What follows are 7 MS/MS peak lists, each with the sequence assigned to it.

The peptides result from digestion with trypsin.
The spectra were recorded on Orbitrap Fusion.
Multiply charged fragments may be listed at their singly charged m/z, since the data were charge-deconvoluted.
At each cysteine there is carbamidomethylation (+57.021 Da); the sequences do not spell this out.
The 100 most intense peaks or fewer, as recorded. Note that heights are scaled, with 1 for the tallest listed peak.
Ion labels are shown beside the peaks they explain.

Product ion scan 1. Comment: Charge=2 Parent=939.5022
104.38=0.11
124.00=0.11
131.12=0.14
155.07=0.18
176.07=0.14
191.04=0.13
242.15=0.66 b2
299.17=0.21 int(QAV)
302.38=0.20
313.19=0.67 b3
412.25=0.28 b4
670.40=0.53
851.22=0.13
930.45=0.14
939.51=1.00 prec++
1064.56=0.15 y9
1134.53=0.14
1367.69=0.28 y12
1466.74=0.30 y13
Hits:
#1 IQAVVSSETLENYLGVR | good, 90%
Theoretical neutral mass: 1876.9894 Da | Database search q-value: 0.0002 | Neutral mass: 1876.990 Da | Order not shown by the fragments: I1-Q2, S6-E8, T9-R17

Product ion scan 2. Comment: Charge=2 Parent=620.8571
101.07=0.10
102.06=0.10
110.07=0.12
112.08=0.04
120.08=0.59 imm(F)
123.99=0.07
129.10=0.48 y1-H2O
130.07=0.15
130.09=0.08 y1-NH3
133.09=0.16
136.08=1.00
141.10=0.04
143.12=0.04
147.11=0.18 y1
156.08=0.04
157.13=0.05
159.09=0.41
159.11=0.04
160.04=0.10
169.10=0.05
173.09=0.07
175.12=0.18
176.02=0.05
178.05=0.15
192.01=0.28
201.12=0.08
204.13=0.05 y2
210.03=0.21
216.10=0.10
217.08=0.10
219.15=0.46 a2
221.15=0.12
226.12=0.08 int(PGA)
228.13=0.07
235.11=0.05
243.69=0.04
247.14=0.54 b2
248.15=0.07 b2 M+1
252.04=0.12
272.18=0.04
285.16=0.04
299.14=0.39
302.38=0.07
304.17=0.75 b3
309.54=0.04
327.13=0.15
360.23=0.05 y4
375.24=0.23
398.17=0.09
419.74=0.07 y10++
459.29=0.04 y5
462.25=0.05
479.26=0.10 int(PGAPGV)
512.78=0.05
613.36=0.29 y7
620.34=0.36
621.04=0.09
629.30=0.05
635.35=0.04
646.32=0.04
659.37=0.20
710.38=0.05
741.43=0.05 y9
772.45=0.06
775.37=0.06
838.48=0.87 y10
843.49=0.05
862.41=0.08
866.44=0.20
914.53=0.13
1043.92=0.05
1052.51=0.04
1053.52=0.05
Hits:
#1 FVGVPGAPGVGVGK | firm, 99%
Theoretical neutral mass: 1239.6976 Da | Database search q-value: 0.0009 | Neutral mass: 1239.700 Da | Order not shown by the fragments: F1-V2, G6-A7, P8-G9, G11-V12

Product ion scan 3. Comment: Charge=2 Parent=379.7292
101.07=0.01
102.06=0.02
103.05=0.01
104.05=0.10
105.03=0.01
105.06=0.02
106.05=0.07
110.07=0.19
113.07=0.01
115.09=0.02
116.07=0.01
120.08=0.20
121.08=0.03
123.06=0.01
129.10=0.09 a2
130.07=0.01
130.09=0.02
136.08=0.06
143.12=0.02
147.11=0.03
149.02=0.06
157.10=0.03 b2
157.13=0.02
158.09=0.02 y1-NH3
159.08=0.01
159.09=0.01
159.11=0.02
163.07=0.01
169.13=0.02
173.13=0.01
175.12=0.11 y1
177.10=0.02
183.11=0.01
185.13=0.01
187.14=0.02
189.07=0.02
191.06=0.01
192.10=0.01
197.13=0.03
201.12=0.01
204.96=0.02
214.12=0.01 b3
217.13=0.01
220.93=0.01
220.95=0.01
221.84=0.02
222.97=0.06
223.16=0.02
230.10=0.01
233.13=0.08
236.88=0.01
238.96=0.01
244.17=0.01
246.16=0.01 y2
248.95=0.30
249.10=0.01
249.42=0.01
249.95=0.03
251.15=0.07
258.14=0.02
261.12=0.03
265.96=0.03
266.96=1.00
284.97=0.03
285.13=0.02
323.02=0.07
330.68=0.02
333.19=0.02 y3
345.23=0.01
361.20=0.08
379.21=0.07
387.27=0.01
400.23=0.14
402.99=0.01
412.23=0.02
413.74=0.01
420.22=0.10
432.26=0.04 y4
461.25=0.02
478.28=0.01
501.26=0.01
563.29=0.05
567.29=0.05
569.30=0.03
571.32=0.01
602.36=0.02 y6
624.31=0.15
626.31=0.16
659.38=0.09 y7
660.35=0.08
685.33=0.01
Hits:
#1 VGGLVSAR | good, 90%
Theoretical neutral mass: 757.4446 Da | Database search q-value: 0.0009 | Neutral mass: 757.444 Da | Order not shown by the fragments: none

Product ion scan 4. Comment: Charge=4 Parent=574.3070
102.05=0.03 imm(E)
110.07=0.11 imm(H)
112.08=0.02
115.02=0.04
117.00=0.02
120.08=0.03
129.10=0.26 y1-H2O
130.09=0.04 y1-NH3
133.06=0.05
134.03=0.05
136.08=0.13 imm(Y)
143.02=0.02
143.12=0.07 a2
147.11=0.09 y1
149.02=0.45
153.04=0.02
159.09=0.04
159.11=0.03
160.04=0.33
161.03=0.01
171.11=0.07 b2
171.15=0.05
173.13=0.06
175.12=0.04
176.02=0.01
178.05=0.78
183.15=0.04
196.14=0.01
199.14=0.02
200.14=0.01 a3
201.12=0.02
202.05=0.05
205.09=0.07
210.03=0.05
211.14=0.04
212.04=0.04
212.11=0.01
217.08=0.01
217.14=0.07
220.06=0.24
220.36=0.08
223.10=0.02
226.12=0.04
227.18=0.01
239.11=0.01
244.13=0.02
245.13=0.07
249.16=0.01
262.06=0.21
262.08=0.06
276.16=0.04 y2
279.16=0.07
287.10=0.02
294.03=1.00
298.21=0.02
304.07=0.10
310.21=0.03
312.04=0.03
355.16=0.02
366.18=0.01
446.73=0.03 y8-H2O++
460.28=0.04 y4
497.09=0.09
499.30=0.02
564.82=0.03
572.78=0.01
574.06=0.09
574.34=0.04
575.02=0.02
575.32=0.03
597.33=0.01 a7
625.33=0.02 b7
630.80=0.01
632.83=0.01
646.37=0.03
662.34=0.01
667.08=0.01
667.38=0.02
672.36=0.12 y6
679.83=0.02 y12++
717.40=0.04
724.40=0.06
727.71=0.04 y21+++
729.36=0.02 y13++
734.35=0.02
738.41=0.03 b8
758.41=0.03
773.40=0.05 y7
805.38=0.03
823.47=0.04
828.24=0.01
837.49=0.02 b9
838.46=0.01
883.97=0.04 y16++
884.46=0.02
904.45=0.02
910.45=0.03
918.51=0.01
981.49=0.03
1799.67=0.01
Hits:
#1 LGGGDKPLVVVDYAHTPDALEK | firm, 99%
Theoretical neutral mass: 2293.1954 Da | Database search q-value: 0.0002 | Neutral mass: 2293.199 Da | Order not shown by the fragments: G3-K6, V11-H15, P17-D18, A19-L20

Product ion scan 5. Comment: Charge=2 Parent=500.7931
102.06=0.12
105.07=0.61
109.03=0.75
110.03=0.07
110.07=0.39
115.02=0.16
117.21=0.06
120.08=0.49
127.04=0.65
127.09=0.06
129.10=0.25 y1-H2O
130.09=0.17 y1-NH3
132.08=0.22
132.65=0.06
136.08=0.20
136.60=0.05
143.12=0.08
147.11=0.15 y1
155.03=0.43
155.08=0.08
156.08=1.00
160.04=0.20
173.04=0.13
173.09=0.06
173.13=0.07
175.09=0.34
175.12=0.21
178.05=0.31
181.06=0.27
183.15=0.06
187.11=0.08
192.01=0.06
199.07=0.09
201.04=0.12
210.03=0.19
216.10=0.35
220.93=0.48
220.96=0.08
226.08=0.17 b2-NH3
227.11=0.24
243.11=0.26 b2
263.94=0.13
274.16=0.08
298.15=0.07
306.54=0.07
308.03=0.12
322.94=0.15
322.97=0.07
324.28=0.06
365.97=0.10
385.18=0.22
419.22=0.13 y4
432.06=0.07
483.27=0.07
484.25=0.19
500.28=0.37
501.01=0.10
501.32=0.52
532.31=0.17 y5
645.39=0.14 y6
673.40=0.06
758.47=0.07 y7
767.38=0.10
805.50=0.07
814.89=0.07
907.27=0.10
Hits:
#1 NQLIISNAK | good, 90%
Theoretical neutral mass: 999.5713 Da | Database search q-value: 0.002 | Neutral mass: 999.572 Da | Order not shown by the fragments: N1-Q2, S6-A8

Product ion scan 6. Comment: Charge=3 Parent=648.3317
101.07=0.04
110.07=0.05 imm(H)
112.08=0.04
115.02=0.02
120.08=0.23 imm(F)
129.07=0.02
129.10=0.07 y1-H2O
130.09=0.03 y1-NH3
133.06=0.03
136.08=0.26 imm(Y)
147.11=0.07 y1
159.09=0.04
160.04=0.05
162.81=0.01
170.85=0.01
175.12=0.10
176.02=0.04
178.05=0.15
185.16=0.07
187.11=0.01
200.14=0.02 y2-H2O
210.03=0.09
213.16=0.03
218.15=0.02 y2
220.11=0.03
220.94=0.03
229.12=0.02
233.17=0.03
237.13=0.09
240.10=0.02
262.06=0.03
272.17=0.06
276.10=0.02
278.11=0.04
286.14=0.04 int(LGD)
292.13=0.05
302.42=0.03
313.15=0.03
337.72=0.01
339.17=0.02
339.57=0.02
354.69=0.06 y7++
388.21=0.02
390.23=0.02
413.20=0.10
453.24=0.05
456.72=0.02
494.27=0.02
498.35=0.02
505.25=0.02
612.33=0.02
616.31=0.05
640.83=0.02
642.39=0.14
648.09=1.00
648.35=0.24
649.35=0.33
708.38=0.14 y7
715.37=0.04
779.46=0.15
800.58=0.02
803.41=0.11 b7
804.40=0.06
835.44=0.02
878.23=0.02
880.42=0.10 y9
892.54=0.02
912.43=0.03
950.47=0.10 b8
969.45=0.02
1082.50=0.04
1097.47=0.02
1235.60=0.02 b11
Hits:
#1 SGYREPLFLGDPANHAAK | good, 90%
Theoretical neutral mass: 1941.9697 Da | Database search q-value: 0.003 | Neutral mass: 1941.973 Da | Order not shown by the fragments: S1-L7, G10-D11, P12-A16

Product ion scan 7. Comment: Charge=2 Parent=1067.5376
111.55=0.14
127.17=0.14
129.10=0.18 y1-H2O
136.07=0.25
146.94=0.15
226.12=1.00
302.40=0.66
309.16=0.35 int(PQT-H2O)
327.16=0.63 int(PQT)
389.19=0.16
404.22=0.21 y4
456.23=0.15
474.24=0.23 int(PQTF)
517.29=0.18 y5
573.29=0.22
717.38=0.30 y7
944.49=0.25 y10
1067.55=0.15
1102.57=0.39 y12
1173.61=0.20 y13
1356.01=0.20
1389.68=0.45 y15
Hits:
#1 TAPQTFVSEASAAGVAEIEAGK | good, 90%
Theoretical neutral mass: 2133.0590 Da | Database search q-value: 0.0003 | Neutral mass: 2133.061 Da | Order not shown by the fragments: T1-V7, S8-E9, S11-A12, A13-V15, A16-E17, E19-K22